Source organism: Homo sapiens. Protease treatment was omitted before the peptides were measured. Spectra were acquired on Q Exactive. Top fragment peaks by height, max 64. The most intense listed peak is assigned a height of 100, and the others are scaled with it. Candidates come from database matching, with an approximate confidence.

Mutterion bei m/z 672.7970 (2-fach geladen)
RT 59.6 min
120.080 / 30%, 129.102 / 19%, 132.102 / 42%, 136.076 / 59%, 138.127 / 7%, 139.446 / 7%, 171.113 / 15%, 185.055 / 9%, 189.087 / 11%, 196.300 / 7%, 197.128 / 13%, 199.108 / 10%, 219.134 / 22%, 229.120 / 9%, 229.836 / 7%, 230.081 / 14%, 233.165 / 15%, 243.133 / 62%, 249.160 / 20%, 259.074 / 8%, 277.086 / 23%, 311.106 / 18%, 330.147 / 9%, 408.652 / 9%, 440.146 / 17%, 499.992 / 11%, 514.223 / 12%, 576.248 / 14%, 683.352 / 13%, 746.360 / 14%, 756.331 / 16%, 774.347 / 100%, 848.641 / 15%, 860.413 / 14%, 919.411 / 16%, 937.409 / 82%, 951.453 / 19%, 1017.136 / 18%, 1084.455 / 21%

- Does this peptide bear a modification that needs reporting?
  Yes, this peptide has oxidation on M9.

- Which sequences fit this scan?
  TPMPSPYYM(ox)EL (99%)

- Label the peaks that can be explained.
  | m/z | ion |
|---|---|
| 132.102 | y1 |
| 136.076 | imm. Y |
| 171.113 | a2 |
| 199.108 | b2 |
| 243.133 | y2-18 |
| 259.074 | internal M(ox)E-18 |
| 277.086 | internal M(ox)E |
| 311.106 | internal YM(ox) |
| 330.147 | b3 |
| 440.146 | internal YM(ox)E |
| 756.331 | b7-18 |
| 774.347 | b7 |
| 919.411 | b8-18 |
| 937.409 | b8 |
| 1084.455 | b9 |

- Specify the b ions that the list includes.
  b2, b3, b7, b8 and b9.

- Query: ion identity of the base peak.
  The ion b7 gives the peak at m/z 774.347; it corresponds to the first 7 residues (TPMPSPY), charge 1+.

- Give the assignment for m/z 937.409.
  m/z 937.409 = b8; the first 8 residues (TPMPSPYY), charge 1+.